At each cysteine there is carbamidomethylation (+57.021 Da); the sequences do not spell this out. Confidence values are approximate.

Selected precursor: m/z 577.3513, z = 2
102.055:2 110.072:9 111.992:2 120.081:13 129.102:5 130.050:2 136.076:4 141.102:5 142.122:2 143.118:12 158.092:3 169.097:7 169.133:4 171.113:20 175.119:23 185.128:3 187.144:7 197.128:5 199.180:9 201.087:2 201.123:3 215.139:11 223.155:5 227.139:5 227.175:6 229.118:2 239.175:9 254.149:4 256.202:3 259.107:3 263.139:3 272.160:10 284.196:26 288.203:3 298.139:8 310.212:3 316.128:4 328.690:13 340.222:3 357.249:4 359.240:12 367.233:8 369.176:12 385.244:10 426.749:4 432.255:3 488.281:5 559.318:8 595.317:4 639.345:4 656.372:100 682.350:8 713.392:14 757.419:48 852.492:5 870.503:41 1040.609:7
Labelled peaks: y1 (175.119), y2 (288.203), y3 (359.240), y4 (488.281), y5 (559.318), y6 (656.372), y6^2 (328.690), y7 (757.419), y8 (870.503), y10 (1040.609), b2 (171.113), b3 (284.196), y1-NH3 (158.092), y6-NH3 (639.345), y8-H2O (852.492), y8-H2O^2 (426.749), a2 (143.118), a3 (256.202), internal PA-CO (141.102), internal PA (169.097), internal AL (185.128), internal LT-CO (187.144), internal LT-H2O (197.128), internal IL-CO (199.180), internal AE (201.087), internal LT (215.139), internal IL (227.175), internal PAE (298.139), internal PAEA (369.176), internal GILT (385.244), immonium E (102.055)
Proposed sequence: LGILTPAEALR
Match probability: 99%
PTMs: none; Molecular formula: C52H92N14O15; Explained intensity: 76%; Bonds covered: 10 of 10; Organism: Synechococcus elongatus; Cleavage: one end was not made by the enzyme; Stretches of unproven order: none

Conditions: The sample analysed here came from Synechococcus elongatus PCC 7942 = FACHB-805. The sample: strain: PCC 7942; material: isolated thylakoid membranes; genotype: wild type; medium: BG11; treatment: growth light (40 µmol photons m-2 s-1); time: 14 days. Protein cleavage by trypsin. These spectra were measured on Q Exactive.